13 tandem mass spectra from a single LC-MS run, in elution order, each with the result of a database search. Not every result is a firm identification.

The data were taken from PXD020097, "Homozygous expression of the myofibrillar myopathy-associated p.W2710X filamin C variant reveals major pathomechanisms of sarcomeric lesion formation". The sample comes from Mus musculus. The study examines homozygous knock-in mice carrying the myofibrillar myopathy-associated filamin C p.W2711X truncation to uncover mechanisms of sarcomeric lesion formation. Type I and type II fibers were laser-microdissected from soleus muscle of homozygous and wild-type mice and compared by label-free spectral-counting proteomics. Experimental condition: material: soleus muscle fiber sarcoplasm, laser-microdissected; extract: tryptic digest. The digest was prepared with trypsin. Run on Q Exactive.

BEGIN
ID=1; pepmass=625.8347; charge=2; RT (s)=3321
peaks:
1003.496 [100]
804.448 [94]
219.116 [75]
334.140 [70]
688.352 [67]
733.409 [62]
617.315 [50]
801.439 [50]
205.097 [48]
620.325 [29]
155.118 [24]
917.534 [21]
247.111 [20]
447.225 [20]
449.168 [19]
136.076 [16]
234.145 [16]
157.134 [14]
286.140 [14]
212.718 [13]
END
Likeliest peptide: FGELALTK[Formyl]ESK
ID confidence: 85%
Other possibilities: none in contention
Modified residues: formylation on K8
Elemental formula: C56H91N13O19
Fragment assignments:
205.097	b2
234.145	y2
286.140	internal K[Formyl]E
334.140	b3
447.225	b4
620.325	y5
733.409	y6
804.448	y7
917.534	y8

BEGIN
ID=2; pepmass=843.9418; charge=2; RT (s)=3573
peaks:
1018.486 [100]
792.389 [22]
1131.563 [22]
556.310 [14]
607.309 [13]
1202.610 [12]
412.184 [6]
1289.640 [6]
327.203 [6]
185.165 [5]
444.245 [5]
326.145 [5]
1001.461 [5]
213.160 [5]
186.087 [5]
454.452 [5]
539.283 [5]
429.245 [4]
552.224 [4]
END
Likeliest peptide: VLNASAIPEGQYID[Dehydrated]SK
ID confidence: 65%
Other possibilities: VLNASAIPEGQYIDS[Dehydrated]K [20%]
Fragment assignments for the first candidate:
185.165	a2
186.087	internal NA
213.160	b2
327.203	b3
412.184	internal PEGQ
444.245	y4
539.283	b6-17
556.310	b6
607.309	y5
792.389	y7
1001.461	y9-17
1018.486	y9
1131.563	y10
1202.610	y11
1289.640	y12

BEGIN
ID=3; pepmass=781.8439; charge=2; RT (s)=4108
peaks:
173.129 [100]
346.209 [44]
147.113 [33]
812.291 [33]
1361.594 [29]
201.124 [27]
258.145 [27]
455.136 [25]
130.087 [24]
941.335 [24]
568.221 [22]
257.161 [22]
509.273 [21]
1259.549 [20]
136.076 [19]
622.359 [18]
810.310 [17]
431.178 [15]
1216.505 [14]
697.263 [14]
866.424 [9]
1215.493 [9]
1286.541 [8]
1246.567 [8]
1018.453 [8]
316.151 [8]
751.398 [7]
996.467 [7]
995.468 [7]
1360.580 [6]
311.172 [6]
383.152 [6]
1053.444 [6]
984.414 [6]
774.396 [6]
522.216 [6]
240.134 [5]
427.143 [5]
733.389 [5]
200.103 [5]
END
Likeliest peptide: SIDDLEDELYAQK plus an aluminium ion in place of three protons (+23.958 Da), site not determined
ID confidence: 90%
Other possibilities: none in contention
Fragment assignments:
130.087	y1-17
136.076	imm. Y
147.113	y1
173.129	a2
200.103	internal AQ
201.124	b2
257.161	y2-18
258.145	y2-17
316.151	b3
346.209	y3
427.143	a4
455.136	b4
509.273	y4
568.221	b5
622.359	y5
697.263	b6
733.389	y6-18
751.398	y6
812.291	b7
866.424	y7
941.335	b8
995.468	y8
996.467	y8 M+1

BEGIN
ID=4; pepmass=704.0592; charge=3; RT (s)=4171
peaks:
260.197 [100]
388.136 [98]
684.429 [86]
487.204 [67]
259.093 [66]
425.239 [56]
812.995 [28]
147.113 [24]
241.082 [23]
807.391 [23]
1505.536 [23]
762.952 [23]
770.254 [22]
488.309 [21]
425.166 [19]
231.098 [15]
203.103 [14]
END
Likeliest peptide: [Formyl]-TEEVVVKEDLQKPVLDLK
ID confidence: 40%
Other possibilities: none in contention
Fragment assignments:
147.113	y1
231.098	a2
241.082	b2-18
259.093	b2
260.197	y2
388.136	b3
425.239	internal PVLD
487.204	b4
488.309	y4
684.429	y6
762.952	y13^2

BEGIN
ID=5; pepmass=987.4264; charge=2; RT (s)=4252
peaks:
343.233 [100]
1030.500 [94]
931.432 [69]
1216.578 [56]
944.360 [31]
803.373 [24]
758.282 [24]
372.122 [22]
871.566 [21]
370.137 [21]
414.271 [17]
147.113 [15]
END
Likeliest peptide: C[Pyro-carbamidomethyl]EVGTNNWVQC[Carbamidomethyl]NDAPVK
ID confidence: 70%
Other possibilities: none in contention
Fragment assignments:
147.113	y1
343.233	y3
372.122	b3
414.271	y4
758.282	b7
803.373	y7
931.432	y8
944.360	b8
1030.500	y9
1216.578	y10

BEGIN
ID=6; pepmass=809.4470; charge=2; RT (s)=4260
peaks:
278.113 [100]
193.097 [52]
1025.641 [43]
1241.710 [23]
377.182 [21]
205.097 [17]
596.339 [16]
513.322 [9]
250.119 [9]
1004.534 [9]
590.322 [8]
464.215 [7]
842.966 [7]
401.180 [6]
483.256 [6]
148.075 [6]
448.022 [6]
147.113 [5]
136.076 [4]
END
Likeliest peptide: [Carbamidomethyl]-YGVSEPLASNIIVAK
ID confidence: 35%
Other possibilities: none in contention
Fragment assignments:
136.076	imm. Y
147.113	y1
193.097	a1
250.119	a2
278.113	b2
377.182	b3
464.215	b4
483.256	internal PLASN
513.322	y10^2
596.339	internal PLASNI
1025.641	y10
1241.710	y12

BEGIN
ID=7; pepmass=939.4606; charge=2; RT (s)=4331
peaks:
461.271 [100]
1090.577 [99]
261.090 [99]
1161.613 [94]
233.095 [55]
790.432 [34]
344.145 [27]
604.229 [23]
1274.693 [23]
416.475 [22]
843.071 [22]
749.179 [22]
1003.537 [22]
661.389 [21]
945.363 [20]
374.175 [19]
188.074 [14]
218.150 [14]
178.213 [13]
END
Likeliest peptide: MEIDDLASNVETVSK[Formyl]AK
ID confidence: 85%
Other possibilities: none in contention
Modified residues: formylation on K15
Elemental formula: C78H132N20O31S
Fragment assignments:
218.150	y2
233.095	a2
261.090	b2
344.145	internal IDD
374.175	b3
461.271	y4
604.229	b5
661.389	y6
790.432	y7
1003.537	y9
1090.577	y10
1161.613	y11
1274.693	y12

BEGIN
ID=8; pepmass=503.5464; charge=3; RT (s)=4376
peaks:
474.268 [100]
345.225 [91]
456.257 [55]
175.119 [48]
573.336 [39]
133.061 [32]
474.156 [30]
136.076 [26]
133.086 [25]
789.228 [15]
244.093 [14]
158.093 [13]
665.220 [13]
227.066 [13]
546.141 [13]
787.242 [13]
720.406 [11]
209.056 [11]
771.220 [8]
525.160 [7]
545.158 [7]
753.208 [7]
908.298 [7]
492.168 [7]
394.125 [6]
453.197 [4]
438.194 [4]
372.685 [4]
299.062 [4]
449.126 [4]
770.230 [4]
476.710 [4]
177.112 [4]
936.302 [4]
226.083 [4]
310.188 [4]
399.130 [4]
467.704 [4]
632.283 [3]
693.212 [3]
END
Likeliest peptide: DQGGYEDFVEGLR with an aluminium ion in place of three protons (+23.958 Da); the site is not settled
ID confidence: 90%
Other possibilities: none in contention
Fragment assignments:
136.076	imm. Y
158.093	y1-17
175.119	y1
226.083	b2-18
227.066	b2-17
244.093	b2
345.225	y3
456.257	y4-18
474.268	y4
573.336	y5
720.406	y6
771.220	b7-18
789.228	b7
908.298	a8
936.302	b8

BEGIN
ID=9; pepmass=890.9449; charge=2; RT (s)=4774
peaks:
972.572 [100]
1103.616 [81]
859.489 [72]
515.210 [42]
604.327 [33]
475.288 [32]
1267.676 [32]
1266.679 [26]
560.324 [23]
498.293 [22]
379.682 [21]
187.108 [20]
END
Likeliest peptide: DVDNAYMIK[Formyl]VELQSK
ID confidence: 40%
Other possibilities: none in contention
Fragment assignments:
187.108	a2
475.288	y4
498.293	internal IK[Formyl]VE
515.210	b5
604.327	y5
859.489	y7
972.572	y8
1103.616	y9
1266.679	y10
1267.676	y10 M+1

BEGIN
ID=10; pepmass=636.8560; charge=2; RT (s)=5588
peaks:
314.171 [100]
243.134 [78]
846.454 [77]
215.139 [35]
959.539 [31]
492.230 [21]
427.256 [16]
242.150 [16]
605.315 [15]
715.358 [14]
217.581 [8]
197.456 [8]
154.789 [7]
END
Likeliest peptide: [Formyl]-TLAILQIESEK
ID confidence: 90%
Other possibilities: none in contention
Modified residues: formylation on the N-terminus
Elemental formula: C56H97N13O20
Fragment assignments:
215.139	a2
242.150	internal LQ
243.134	b2
314.171	b3
427.256	b4
492.230	y4
605.315	y5
715.358	y6-18
846.454	y7
959.539	y8

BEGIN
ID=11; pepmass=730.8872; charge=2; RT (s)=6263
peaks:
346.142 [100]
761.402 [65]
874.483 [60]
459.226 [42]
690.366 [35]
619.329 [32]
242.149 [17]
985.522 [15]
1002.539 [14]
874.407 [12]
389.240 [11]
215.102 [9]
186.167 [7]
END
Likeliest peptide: [Formyl]-SVMLQIAATELEK
ID confidence: 90%
Other possibilities: none in contention
Modified residues: formylation on the N-terminus
Elemental formula: C63H109N15O22S
Fragment assignments:
215.102	b2
242.149	internal LQ
346.142	b3
389.240	y3
459.226	b4
619.329	y5
690.366	y6
761.402	y7
874.483	y8
985.522	y9-17
1002.539	y9

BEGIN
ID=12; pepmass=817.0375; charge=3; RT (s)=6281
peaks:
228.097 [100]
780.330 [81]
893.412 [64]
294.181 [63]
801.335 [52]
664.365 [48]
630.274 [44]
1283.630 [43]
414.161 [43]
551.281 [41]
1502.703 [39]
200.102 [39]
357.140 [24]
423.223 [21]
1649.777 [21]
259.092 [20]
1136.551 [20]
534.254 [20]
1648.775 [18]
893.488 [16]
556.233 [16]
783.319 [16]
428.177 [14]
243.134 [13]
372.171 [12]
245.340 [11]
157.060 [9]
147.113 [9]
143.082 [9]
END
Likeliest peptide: [Formyl]-AGAEGSSNVFSMFDQTQIQEFK
ID confidence: 90%
Other possibilities: none in contention
Modified residues: formylation on the N-terminus
Elemental formula: C106H157N27O38S
Fragment assignments:
147.113	y1
157.060	b2
200.102	a3
228.097	b3
294.181	y2
357.140	b4
414.161	b5
423.223	y3
534.254	y4-17
551.281	y4
664.365	y5
783.319	b9-18
801.335	b9
1136.551	y9
1283.630	y10
1648.775	y13
1649.777	y13 M+1

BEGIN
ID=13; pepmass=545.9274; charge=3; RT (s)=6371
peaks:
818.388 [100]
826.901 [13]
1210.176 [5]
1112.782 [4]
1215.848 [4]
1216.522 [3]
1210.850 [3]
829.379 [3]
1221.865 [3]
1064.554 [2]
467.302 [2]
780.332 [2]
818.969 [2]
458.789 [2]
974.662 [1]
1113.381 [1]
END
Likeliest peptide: no confident match